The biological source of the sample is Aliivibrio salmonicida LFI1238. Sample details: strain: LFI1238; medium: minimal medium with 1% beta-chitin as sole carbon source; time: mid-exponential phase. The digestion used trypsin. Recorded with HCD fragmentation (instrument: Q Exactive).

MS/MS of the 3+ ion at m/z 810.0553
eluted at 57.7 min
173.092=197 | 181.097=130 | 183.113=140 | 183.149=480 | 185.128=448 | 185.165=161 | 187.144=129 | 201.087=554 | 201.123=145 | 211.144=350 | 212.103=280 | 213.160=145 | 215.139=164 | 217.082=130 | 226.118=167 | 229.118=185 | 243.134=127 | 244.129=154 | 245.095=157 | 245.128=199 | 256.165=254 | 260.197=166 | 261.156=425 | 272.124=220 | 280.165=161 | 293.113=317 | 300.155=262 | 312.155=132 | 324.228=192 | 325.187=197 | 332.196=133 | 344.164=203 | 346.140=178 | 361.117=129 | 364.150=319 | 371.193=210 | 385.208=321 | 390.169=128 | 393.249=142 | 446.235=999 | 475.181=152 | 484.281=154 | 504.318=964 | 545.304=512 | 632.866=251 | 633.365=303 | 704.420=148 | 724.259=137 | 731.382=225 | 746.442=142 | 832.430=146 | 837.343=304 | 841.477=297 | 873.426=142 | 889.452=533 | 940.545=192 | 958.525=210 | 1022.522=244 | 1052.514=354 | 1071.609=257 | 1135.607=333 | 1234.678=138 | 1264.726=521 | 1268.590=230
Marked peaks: 173.092: a(2) | 201.087: b(2) | 244.129: y(2)-NH3 | 261.156: y(2) | 324.228: internal-LPI | 346.140: b(3)-H2O | 361.117: internal-EAC(cam) | 364.150: b(3) | 446.235: y(4) | 475.181: b(4)-H2O | 545.304: y(5) | 724.259: b(6) | 731.382: y(6) | 832.430: y(7) | 837.343: b(7) | 889.452: y(8) | 1052.514: y(9) | 1268.590: y(11)
Interpretation: EAYEAC(cam)LPILSEYGTWVGQNK [high]
Calculated mass: 2427.1417 Da
Precursor mass error: +1.0 ppm
Intensity explained: 35%
Cleavages seen: 12 of 20
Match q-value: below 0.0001
Taxon: Aliivibrio salmonicida
Precursor neutral mass: 2427.144 Da
Further peaks fit a co-eluting peptide: LAAEVLEM(ox)IEPFIK/2 at m/z 809.94, with 185.128: b(2) | 256.165: b(3) | 260.197: y(2) | 385.208: b(4) | 504.318: y(4) | 746.442: y(6) | 1022.522: y(8) | 1135.607: y(9) | 1234.678: y(10)